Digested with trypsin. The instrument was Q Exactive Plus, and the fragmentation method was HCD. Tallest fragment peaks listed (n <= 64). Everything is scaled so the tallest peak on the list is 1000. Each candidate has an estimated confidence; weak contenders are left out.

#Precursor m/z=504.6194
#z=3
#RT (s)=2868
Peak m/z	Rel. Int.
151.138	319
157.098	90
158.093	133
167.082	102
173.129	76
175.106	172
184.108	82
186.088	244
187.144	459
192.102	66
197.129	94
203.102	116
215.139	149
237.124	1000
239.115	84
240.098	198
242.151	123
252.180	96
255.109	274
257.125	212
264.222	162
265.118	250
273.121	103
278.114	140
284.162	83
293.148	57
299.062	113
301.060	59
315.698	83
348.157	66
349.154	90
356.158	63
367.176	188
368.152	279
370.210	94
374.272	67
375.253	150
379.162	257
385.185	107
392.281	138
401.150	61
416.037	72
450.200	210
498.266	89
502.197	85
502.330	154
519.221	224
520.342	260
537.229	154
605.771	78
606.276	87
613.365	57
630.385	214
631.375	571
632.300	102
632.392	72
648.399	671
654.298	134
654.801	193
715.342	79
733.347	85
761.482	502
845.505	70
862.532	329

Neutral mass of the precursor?
1510.836 Da; that is (m/z − 1.00728) times 3.

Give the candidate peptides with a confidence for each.
TYNASITLQQQLK(+4.03) 0.99

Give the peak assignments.
151.138 y1, 158.093 NA-CO internal, 186.088 NA internal, 187.144 IT-CO internal, 197.129 IT-H2O internal, 215.139 IT internal, 237.124 a2, 242.151 LQ internal, 255.109 NAS-H2O internal, 257.125 QQ internal, 264.222 y2, 265.118 b2, 273.121 NAS internal, 278.114 YN internal, 349.154 YNA internal, 370.210 LQQ internal, 374.272 y3-H2O, 375.253 y3-NH3, 379.162 b3, 385.185 QQQ internal, 392.281 y3, 450.200 b4, 498.266 LQQQ internal, 502.330 y4-H2O, 519.221 b5-H2O, 520.342 y4, 537.229 b5, 631.375 y5-NH3, 632.300 b6-H2O, 648.399 y5, 733.347 b7-H2O, 761.482 y6, 845.505 y7-NH3, 862.532 y7

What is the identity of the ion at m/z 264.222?
Peak at m/z 264.222, assigned y2: the last 2 residues (LK), charge 1+.

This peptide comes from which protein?
DNA topoisomerase 1 (TOP1, P11387), residues 591 to 603.

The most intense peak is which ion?
What appears at m/z 237.124 is a2, namely the first 2 residues (TY), charge 1+, minus CO.

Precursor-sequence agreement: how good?
The error is +4.7 ppm, given a calculated m/z of 504.6170.